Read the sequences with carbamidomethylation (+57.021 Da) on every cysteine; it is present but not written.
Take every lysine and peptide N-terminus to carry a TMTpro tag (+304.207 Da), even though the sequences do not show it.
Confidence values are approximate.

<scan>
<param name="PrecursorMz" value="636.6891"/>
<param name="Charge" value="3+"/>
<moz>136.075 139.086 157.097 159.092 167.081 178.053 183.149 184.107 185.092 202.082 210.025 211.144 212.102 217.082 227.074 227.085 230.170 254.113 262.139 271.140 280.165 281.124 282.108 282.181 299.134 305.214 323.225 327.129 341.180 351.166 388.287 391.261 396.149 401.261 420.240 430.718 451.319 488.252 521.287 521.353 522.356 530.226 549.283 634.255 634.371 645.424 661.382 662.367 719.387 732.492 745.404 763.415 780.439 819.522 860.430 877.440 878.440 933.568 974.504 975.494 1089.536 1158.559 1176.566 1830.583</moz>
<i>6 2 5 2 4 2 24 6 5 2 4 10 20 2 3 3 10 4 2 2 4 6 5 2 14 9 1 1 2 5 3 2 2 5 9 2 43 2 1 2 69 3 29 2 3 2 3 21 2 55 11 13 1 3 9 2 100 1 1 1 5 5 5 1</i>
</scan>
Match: DELTDPNSPLAK (0.99)
Precursor mass error: -2.2 ppm
Explained intensity: 85%
Bonds covered: 10 of 11
Precursor neutral mass: 1907.045 Da
Matched peaks: y1 +K 451.319, y2 +A 522.356, y4 +PL 732.492, y5 +S 819.522, y6 +N 933.568, b1 +D 420.240, b2 +E 549.283, b3 +L 662.367, b4 +T 763.415, b5 +D 878.440, b6 +P 975.494, b7 +N 1089.536, b8 +S 1176.566, y5-H2O 2+ 401.261, b4-H2O 745.404, b5-H2O 860.430, b8-H2O 1158.559, a2 521.287, a3 634.371, int. SP-CO 157.097, int. SP-H2O 167.081, int. PL-CO 183.149, int. PN-CO 184.107, int. SP 185.092, int. NS 202.082, int. PL 211.144, int. PN 212.102, int. TD 217.082, int. PNS-H2O 281.124, int. PLA 282.181, int. PNS 299.134, int. DPN 327.129, whole tag 305.214

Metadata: Digestion of the proteins employed trypsin. The mass spectrometer was Orbitrap Exploris 480. Multiply charged fragments may be listed at their singly charged m/z, since the data were charge-deconvoluted.